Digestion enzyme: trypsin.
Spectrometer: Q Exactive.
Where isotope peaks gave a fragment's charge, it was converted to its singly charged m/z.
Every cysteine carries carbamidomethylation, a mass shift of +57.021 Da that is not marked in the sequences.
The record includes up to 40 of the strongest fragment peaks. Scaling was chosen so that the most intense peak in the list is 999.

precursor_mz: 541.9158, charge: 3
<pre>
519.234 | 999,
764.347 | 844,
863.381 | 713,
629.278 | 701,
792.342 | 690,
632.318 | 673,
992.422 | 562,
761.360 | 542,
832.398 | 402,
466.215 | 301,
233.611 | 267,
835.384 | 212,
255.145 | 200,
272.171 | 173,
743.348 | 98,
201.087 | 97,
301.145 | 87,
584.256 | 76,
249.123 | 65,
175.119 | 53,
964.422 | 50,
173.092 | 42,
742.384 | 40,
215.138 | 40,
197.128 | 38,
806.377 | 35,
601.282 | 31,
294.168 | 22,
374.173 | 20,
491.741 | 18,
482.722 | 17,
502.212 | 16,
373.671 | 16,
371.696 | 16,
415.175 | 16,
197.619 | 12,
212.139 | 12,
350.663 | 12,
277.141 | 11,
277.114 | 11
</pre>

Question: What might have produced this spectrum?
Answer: HRGDYYAEISCPR
Confidence: very strong, 99%
Close rivals: none close

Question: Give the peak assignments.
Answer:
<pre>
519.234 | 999 y4,
764.347 | 844 a6,
863.381 | 713 b7,
629.278 | 701 b5,
792.342 | 690 b6,
632.318 | 673 y5,
992.422 | 562 b8,
761.360 | 542 y6,
832.398 | 402 y7,
466.215 | 301 b4,
233.611 | 267 b4 2+,
835.384 | 212 a7,
255.145 | 200 y2-NH3,
272.171 | 173 y2,
743.348 | 98 y6-H2O,
201.087 | 97 internal AE,
301.145 | 87 n/a,
584.256 | 76 n/a,
249.123 | 65 n/a,
175.119 | 53 y1,
964.422 | 50 a8,
173.092 | 42 internal AE-CO,
742.384 | 40 n/a,
215.138 | 40 n/a,
197.128 | 38 n/a,
806.377 | 35 n/a,
601.282 | 31 a5,
294.168 | 22 b2,
374.173 | 20 n/a,
491.741 | 18 n/a,
482.722 | 17 n/a,
502.212 | 16 y4-NH3,
373.671 | 16 n/a,
371.696 | 16 n/a,
415.175 | 16 y3-NH3,
197.619 | 12 n/a,
212.139 | 12 n/a,
350.663 | 12 n/a,
277.141 | 11 b2-NH3,
277.114 | 11 n/a
</pre>

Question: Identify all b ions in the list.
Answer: b2, b4, b5, b6, b7 and b8.